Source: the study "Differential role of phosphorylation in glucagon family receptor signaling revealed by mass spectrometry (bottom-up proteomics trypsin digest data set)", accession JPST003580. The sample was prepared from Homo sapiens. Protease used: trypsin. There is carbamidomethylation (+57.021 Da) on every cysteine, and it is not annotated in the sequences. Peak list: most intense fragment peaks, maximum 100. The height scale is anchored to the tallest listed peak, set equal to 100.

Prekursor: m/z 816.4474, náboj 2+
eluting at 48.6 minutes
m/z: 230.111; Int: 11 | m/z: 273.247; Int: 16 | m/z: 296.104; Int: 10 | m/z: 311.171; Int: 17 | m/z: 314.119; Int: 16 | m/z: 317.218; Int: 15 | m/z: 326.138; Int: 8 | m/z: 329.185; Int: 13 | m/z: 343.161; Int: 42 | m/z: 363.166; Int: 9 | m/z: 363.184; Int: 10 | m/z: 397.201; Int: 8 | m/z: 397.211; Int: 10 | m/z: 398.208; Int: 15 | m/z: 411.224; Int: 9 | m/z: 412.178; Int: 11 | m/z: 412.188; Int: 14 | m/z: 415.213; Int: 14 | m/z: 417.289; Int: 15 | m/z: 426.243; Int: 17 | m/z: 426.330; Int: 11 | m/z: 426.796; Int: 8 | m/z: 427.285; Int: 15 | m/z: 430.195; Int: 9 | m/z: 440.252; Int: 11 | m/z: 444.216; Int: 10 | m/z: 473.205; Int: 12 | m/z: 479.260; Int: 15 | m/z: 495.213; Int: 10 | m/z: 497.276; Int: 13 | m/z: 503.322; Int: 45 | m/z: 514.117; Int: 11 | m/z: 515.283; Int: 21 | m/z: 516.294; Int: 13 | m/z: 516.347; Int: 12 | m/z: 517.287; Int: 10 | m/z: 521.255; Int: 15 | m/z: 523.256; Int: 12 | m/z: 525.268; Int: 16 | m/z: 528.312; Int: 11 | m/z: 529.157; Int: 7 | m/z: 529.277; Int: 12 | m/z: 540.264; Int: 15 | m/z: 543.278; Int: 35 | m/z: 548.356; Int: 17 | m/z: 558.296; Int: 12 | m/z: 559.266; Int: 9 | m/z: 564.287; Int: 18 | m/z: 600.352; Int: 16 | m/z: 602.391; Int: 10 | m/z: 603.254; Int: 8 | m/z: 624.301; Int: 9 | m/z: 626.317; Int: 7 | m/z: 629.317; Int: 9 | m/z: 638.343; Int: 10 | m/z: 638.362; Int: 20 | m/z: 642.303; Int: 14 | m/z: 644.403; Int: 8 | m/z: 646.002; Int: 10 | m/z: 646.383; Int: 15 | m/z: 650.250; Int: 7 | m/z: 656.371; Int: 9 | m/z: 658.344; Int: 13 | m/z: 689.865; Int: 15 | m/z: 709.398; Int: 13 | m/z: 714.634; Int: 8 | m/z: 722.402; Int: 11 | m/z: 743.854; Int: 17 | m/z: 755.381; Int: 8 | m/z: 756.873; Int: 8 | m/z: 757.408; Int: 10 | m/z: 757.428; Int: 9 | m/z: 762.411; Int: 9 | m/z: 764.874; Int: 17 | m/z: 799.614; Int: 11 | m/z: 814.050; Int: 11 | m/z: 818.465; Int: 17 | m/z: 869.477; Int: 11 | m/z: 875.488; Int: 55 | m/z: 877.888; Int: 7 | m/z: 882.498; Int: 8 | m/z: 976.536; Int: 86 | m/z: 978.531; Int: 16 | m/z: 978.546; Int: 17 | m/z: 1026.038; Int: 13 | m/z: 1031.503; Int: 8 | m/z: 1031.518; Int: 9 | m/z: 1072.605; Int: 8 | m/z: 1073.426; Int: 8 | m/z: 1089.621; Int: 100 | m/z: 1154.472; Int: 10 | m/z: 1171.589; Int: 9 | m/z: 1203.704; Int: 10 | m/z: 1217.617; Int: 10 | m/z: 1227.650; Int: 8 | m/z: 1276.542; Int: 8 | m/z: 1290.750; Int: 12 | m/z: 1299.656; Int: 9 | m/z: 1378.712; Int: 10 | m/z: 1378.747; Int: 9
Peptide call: unknown
Measured neutral mass: 1630.880 Da